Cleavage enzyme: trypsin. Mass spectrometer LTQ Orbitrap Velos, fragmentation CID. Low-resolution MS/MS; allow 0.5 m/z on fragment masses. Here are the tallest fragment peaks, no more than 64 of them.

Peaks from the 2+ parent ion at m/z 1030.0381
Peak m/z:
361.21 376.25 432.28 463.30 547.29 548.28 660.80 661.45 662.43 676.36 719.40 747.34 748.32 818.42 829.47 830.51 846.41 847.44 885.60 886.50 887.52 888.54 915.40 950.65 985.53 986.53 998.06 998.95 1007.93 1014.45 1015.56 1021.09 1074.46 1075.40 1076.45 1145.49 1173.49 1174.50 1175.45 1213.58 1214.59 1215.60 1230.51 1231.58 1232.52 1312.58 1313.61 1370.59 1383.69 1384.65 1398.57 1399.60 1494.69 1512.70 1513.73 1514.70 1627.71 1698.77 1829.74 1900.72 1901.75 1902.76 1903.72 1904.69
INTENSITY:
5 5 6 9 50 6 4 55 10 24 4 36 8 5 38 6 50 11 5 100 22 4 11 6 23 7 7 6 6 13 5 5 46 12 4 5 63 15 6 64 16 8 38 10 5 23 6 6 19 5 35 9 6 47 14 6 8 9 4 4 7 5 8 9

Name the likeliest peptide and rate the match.
(tmt)-MADEAVC(nem)VGPAPTSK(tmt)
Confidence: almost certain

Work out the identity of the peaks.
- 361.21: b1
- 376.25: y1
- 432.28: b2
- 463.30: y2
- 547.29: b3
- 548.28: b3+i
- 661.45: y4
- 662.43: y4+i
- 676.36: b4
- 719.40: a5
- 747.34: b5
- 748.32: b5+i
- 818.42: a6
- 829.47: y6
- 830.51: y6+i
- 846.41: b6
- 847.44: b6+i
- 886.50: y7
- 887.52: y7+i
- 985.53: y8
- 986.53: y8+i
- 1021.09: parent-H2O^2
- 1074.46: b7
- 1075.40: b7+i
- 1145.49: a8
- 1173.49: b8
- 1174.50: b8+i
- 1213.58: y9
- 1214.59: y9+i
- 1230.51: b9
- 1231.58: b9+i
- 1312.58: y10
- 1313.61: y10+i
- 1370.59: a11
- 1383.69: y11
- 1384.65: y11+i
- 1398.57: b11
- 1399.60: b11+i
- 1494.69: y12-H2O
- 1512.70: y12
- 1513.73: y12+i
- 1627.71: y13
- 1698.77: y14